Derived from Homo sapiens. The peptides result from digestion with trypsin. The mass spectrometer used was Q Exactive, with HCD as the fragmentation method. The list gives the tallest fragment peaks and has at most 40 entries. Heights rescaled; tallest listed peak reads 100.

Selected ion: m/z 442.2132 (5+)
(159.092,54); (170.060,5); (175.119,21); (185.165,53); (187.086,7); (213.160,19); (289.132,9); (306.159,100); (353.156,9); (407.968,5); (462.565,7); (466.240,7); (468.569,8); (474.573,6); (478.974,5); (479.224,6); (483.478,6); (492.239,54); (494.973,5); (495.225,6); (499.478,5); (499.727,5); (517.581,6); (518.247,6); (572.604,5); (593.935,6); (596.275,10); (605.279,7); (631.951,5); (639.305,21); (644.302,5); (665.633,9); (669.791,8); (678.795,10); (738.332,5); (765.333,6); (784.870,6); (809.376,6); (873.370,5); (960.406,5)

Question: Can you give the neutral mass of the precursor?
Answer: It is 2206.030 Da, since (m/z − 1.00728) × 5 gives that value.

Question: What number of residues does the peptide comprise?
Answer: The peptide has 18 residues.

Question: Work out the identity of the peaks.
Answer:
306.16: y2
159.09: imm W
492.24: y3
185.17: a2
175.12: y1
639.31: y4
213.16: b2
665.63: y16³⁺
353.16: internal-TNH
289.13: y2-NH3
466.24: internal-LTNH
809.38: y6-CH4SO
474.57: b13³⁺
593.94: y14³⁺
784.87: b14²⁺
765.33: y12²⁺
631.95: y15³⁺
873.37: y6
960.41: y7
572.60: b15³⁺

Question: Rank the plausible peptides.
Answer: {"VLTNHIHTGHHSSM[+15.9949]FWMR": 0.99}

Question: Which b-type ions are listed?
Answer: b2, b13, b14 and b15.

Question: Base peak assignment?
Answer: m/z 306.159 = y2; the last 2 residues (MR), charge 1+.

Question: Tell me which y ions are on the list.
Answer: y1, y2, y3, y4, y6, y7, y12, y14, y15 and y16.